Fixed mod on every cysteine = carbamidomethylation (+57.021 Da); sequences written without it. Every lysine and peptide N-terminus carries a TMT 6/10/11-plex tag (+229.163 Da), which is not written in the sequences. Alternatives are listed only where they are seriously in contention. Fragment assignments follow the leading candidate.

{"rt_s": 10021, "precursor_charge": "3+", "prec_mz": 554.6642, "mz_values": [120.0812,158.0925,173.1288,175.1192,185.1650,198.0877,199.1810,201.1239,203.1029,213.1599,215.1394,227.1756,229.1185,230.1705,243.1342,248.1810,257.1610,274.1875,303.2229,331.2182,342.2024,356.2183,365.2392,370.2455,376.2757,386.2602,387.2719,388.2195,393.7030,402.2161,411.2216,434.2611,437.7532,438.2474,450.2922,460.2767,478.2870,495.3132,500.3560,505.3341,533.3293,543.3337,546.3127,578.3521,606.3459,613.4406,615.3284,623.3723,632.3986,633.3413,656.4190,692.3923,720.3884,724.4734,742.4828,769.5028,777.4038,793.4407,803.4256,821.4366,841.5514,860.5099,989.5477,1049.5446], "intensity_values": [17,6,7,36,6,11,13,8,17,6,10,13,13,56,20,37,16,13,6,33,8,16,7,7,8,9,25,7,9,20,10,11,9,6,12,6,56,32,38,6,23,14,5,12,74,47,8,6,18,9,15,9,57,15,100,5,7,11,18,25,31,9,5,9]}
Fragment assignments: [(175.1192, "y(1)+ +R"), (274.1875, "y(2)+ +V"), (387.2719, "y(3)+ +I"), (500.3560, "y(4)+ +I"), (613.4406, "y(5)+ +L"), (742.4828, "y(6)+ +E"), (841.5514, "y(7)+ +V"), (331.2182, "b(1)+ +T"), (478.2870, "b(2)+ +F"), (606.3459, "b(3)+ +Q"), (720.3884, "b(4)+ +N"), (821.4366, "b(5)+ +T"), (1049.5446, "b(7)+ +VE"), (158.0925, "y(1)-NH3+"), (257.1610, "y(2)-NH3+"), (370.2455, "y(3)-NH3+"), (724.4734, "y(6)-H2O+"), (460.2767, "b(2)-H2O+"), (803.4256, "b(5)-H2O+"), (303.2229, "a(1)+"), (450.2922, "a(2)+"), (578.3521, "a(3)+"), (692.3923, "a(4)+"), (793.4407, "a(5)+"), (173.1288, "internal-TV-CO"), (185.1650, "internal-IV-CO"), (199.1810, "internal-LI-CO"), (201.1239, "internal-TV"), (213.1599, "internal-IV"), (215.1394, "internal-EL-CO"), (227.1756, "internal-LI"), (229.1185, "internal-VE"), (243.1342, "internal-EL"), (342.2024, "internal-VEL"), (356.2183, "internal-ELI"), (120.0812, "Imm-F"), (230.1705, "tag ion")]
Putative IDs:
- TFQNTVELIIVR | secure, 99%
Modifications: only the fixed ones
Elemental formula: C73[13C]4H129N18[15N]O21
Precursor mass error: -0.4 ppm
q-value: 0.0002
Taxon: Homo sapiens
Order not shown by the fragments: none

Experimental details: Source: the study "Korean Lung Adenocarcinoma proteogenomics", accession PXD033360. Taxonomy: Homo sapiens. Experimental condition: material: lung tissue; clinical group: never-smoker lung adenocarcinoma without EGFR or ALK alteration; extract: tryptic peptides, high-pH reversed-phase fraction, global proteome; fraction: 13. Cleaved with trypsin. Run on Q Exactive, fragmented with HCD.